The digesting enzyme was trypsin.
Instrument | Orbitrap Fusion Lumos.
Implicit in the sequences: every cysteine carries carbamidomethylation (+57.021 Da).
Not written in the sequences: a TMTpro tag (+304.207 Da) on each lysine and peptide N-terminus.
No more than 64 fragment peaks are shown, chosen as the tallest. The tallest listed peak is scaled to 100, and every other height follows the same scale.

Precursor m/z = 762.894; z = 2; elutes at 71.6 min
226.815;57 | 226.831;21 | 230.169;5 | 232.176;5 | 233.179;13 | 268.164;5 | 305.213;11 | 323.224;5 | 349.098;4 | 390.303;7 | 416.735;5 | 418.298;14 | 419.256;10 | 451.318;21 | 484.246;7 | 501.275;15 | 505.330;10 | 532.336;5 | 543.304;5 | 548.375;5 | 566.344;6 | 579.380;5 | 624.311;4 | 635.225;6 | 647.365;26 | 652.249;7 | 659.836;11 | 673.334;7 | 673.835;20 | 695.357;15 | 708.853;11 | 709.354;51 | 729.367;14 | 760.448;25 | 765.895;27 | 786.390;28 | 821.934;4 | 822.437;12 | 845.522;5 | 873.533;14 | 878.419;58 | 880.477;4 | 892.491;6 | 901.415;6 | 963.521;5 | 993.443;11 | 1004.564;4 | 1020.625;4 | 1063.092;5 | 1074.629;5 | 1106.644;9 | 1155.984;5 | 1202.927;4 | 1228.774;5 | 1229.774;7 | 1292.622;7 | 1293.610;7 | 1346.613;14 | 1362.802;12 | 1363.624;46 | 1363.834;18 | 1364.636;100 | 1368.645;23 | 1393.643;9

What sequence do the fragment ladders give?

Neutral precursor mass: 1523.773 Da, from m/z 762.894 at charge 2+.

y ladder, starting at 19.018 for water plus a proton, read from the C-terminus:
y ion 652.249: +633.231 = a stretch of undetermined residues
y ion 878.419: +226.170 = a gap consistent with L/I + L/I
y ion 993.443: +115.024 = D
Delta (MH+ - last y): 531.34 = a gap, perhaps A + R, or L/I + N, or Q + V, after taking off the terminal +304.21

b ladder (N-terminus first), start = proton (1.007):
b1 419.256: +418.249 = N with the terminal +304.21
b2 532.336: +113.080 = L/I
b3 647.365: +115.029 = D
b4 760.448: +113.083 = L/I
b5 873.533: +113.085 = L/I
b6 1004.564: +131.031 = M
Last b ion to whole peptide (MH+, less water): 502.21 = a stretch of undetermined residues

What the steps support is NLDLLM[502.21 Da]; they leave the rest open. Read L as L or I.

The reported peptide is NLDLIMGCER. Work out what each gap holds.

- GC[+57.0215]ER: calculated 502.196, observed 502.21
Peptide mass: 1523.776 Da (calculated).

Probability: 0.99
Fragment ions: 305.213 (cleaved tag), 419.256 (b1), 532.336 (b2), 635.225 (y5-NH3), 647.365 (b3), 652.249 (y5), 760.448 (b4), 873.533 (b5), 878.419 (y7), 993.443 (y8), 1004.564 (b6)